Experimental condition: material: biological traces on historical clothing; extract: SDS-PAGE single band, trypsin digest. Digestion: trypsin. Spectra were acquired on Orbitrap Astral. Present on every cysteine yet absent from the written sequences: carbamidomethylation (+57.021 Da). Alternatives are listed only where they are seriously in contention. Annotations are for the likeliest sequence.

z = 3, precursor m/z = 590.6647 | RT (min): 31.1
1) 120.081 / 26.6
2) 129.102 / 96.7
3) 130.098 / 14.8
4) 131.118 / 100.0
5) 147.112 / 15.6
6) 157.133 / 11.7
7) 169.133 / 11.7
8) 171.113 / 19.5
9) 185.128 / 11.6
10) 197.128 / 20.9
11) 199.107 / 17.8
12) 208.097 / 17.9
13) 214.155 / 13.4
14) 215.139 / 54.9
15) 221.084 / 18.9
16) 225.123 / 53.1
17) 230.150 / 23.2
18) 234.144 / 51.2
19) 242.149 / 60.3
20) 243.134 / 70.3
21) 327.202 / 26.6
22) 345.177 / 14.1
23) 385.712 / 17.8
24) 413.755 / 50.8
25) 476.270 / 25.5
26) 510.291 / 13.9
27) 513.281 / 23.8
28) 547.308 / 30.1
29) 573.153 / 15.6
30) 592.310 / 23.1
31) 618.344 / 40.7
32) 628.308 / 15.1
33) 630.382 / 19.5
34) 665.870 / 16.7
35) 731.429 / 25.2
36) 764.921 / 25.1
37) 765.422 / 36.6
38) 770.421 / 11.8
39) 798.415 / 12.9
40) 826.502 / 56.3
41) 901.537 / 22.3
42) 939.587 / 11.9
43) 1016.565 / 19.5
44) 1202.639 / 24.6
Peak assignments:
y1 +K	147.112
y2 +S	234.144
y4 +LE	476.270
y5 +A	547.308
y6 +A	618.344
y7 +L	731.429
y9 +GI	901.537
y10 +D	1016.565
y11 +W	1202.639
y12++ +K	665.870
y14++ +PT	764.921
b2 +IQ	242.149
y1-H2O	129.102
y3-H2O	345.177
y8-H2O	826.502
y8-H2O++	413.755
b2-NH3	225.123
a2	214.155
internal-LA-CO	157.133
internal-GI	171.113
internal-LA	185.128
internal-PT	199.107
internal-LE-CO	215.139
internal-TK	230.150
internal-LE	243.134
internal-PTK	327.202
internal-PTKW	513.281
internal-PTKWD	628.308
y14++ isotope	765.422
Best candidate: IQPTKWDGILAALESK (prob. 0.70); LQPTKWDGILAALESK (prob. 0.30)
The sequence fits with Ile and with Leu.